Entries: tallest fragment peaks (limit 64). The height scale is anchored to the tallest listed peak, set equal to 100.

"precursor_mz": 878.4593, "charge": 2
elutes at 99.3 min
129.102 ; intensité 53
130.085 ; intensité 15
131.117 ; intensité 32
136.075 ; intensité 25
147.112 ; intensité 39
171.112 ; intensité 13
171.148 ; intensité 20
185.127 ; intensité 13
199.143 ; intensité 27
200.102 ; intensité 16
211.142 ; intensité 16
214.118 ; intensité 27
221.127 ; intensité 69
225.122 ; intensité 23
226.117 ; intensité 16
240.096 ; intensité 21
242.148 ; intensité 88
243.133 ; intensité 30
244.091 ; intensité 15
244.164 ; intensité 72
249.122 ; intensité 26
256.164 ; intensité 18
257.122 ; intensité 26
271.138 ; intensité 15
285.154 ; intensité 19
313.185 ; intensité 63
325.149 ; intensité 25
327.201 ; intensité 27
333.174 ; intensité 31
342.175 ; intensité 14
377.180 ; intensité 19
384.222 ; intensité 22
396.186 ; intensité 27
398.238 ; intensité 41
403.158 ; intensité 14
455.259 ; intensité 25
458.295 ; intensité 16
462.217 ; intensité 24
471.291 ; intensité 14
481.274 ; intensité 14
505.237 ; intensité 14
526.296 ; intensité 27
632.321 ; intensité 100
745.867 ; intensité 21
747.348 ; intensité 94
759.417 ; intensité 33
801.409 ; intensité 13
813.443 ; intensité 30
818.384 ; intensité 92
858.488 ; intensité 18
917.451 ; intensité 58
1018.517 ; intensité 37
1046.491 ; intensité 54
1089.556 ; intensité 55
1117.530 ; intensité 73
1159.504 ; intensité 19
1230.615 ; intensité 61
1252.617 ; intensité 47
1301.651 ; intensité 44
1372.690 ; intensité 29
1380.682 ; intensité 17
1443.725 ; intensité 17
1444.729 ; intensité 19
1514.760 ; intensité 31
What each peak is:
147.112  y1
333.174  y3
462.217  y4
632.321  y6
747.348  y7
818.384  y8
917.451  y9
1046.491  y10
1117.530  y11
1230.615  y12
1301.651  y13
1372.690  y14
1443.725  y15
1514.760  y16
242.148  b2
313.185  b3
384.222  b4
455.259  b5
526.296  b6
129.102  y1-H2O
130.085  y1-NH3
225.122  b2-NH3
171.112  int(VA)
185.127  int(AL)
200.102  int(QA)
214.118  int(AAA)
243.133  int(IE)
244.091  int(AN[Deamidated]G)
256.164  int(AAL)
271.138  int(QAA)
285.154  int(AAAA)
327.201  int(AAAL)
342.175  int(QAAA)
1444.729  y15 M+1
Plausible peptides: {"LQAAAALAEVAN[Deamidated]GIEGEK": "high, 99%"}
Formula: C75H126N20O28
Theoretical neutral mass: 1754.9050 Da
Intensity explained: 61%
Backbone bonds with an ion: 14 of 17
Source protein: Host cell factor 1 (hcfc1a, A0A671W5X0)
Species: Sparus aurata

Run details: The sample was taken from Sparus aurata. Sample conditions: material: skin mucus; treatment: repeated net-handling. Enzyme used for proteolysis: trypsin. Which instrument? Q Exactive.